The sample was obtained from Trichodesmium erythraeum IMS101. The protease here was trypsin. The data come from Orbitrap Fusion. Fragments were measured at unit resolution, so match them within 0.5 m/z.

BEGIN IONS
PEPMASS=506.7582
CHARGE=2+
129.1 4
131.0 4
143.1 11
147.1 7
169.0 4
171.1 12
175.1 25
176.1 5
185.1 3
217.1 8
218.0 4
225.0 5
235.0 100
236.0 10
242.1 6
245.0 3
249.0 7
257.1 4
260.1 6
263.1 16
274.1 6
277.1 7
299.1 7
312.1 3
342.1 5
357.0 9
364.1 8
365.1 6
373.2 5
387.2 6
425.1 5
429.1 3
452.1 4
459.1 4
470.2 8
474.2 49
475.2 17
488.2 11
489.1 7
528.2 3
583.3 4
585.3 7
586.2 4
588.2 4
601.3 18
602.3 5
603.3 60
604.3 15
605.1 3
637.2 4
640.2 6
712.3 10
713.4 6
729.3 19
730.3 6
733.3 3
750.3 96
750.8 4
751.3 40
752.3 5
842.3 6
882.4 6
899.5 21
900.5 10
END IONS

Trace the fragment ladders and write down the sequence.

The precursor ion at m/z 506.7582 carries charge 2+, so its neutral mass is 1011.502 Da.

The y ladder begins at 19.018 (water plus a proton) and is read from the C-terminus:
y1 175.1: +156.1 = R
y2 274.1: +99.0 = V
y3 387.2: +113.1 = L/I
y4 474.2: +87.0 = S
y5 603.3: +129.1 = E
y6 750.3: +147.0 = F
From: last y ion; to: whole peptide (MH+); difference: 262.2 = a gap that could be D + F, or D + M(+15.99), or M + M, or V + Y

Reading, N- to C-terminus: [gap 262.2]FESLVR (unresolved stretches are given as masses). I and L are not distinguished.

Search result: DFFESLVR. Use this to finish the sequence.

262.2 Da is DF, whose residues add up to 262.095.
Peptide mass: 1011.503 Da (calculated).

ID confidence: 99%
Ion assignments: 235.0 a(2)+ | 750.3 y(6)+ | 603.3 y(5)+ | 474.2 y(4)+ | 175.1 y(1)+ | 475.2 y(4)+ isotope | 263.1 b(2)+ | 604.3 y(5)+ isotope | 585.3 y(5)-H2O+ | 274.1 y(2)+ | 387.2 y(3)+ | 257.1 y(2)-NH3+ | 733.3 y(6)-NH3+ | 245.0 b(2)-H2O+